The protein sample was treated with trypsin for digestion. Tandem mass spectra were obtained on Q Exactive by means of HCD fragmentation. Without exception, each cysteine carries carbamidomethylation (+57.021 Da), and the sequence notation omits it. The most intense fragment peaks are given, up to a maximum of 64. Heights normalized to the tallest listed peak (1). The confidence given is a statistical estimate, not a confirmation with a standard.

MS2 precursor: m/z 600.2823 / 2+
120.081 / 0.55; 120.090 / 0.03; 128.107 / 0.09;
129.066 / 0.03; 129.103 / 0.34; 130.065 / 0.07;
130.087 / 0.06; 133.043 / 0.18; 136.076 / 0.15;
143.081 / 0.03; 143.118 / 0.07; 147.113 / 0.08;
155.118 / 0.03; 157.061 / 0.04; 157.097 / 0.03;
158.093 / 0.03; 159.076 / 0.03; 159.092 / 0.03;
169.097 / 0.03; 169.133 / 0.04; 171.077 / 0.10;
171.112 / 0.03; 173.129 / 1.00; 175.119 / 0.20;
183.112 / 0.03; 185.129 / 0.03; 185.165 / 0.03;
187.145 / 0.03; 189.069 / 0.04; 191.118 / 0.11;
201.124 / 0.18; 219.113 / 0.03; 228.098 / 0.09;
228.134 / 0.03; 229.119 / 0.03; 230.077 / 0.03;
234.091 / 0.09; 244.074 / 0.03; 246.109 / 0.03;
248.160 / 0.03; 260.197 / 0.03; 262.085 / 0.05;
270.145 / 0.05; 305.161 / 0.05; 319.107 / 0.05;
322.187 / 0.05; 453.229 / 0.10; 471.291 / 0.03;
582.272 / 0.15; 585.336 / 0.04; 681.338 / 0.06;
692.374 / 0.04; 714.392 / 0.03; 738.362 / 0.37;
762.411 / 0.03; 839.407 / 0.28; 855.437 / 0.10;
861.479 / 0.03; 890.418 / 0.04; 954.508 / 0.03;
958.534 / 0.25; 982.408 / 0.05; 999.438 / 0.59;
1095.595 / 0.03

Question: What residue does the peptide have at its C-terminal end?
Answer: That is arginine (R).

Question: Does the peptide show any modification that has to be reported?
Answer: None.

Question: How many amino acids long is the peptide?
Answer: Residue count: 10.

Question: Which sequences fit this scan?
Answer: TVCTGVEMFR (confidence 0.99)

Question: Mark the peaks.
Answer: a2 173.129, y8 999.438, imm. F 120.081, y6 738.362, GV-CO internal 129.103, y7 839.407, y1 175.119, b2 201.124, imm. C(cam) 133.043, y4 582.272, y3 453.229, CT-CO internal 234.091, y5 681.338, y8-NH3 982.408, CT internal 262.085, CTG internal 319.107, y2 322.187, y2-NH3 305.161, TG internal 159.076, y1-NH3 158.093, CT-H2O internal 244.074, VE internal 229.119, b2-H2O 183.112, GV internal 157.097

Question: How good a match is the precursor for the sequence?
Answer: From the calculated m/z, 600.2810, an error of +2.2 ppm follows.

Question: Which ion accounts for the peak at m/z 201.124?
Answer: At m/z 201.124: b2, corresponding to the first 2 residues (TV), charge 1+.